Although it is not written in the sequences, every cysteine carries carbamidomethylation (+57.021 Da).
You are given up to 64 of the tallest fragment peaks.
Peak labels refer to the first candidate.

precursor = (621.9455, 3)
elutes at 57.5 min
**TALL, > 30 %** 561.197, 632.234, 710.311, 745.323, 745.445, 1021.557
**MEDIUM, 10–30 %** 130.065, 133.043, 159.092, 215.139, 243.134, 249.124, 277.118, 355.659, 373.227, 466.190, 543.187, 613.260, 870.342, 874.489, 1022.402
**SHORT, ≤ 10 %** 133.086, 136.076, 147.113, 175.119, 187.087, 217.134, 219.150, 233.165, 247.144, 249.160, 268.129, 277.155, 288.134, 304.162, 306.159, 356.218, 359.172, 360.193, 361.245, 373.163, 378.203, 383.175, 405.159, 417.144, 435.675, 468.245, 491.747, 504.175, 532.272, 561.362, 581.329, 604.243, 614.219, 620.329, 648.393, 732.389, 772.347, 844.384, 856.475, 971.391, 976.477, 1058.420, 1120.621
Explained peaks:
| m/z | ion |
|---|---|
| 133.043 | Imm-C(cam) |
| 136.076 | Imm-Y |
| 159.092 | Imm-W |
| 175.119 | y1 |
| 215.139 | a2 |
| 243.134 | b2 |
| 306.159 | y2 |
| 355.659 | y5^2 |
| 356.218 | b3 |
| 360.193 | internal-IYT-18 |
| 378.203 | internal-IYT |
| 405.159 | internal-CPF |
| 435.675 | y6^2 |
| 466.190 | y3 |
| 613.260 | y4 |
| 620.329 | b5 |
| 710.311 | y5 |
| 870.342 | y6 |
| 971.391 | y7 |
| 976.477 | b8-18 |
| 1058.420 | y8 |
Peptide: IEIYTWSTCPFCMR (confident, 99%)
Modifications: only the fixed ones
Molecular formula: C83H122N20O23S3
Monoisotopic mass: 1862.8154 Da
Intensity explained: 38%
Bond coverage: 11 of 13
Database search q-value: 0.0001
Protein: Probable glutaredoxin ssr2061 (ssr2061, P73492)
Observed mass: 1862.815 Da
Order not shown by the fragments: I1-E2, Y4-T5

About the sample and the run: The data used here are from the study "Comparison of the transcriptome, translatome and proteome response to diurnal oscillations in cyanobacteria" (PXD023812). This one is from Synechocystis sp. PCC 6803 substr. GT-I. Sample conditions: strain: PCC 6803 substrain GT-I; material: cells; medium: BG-11; setting: turbidostat photobioreactor, artificial day-night light regime, 7% CO2. The digesting enzyme was trypsin. Which instrument and fragmentation? Q Exactive HF and HCD.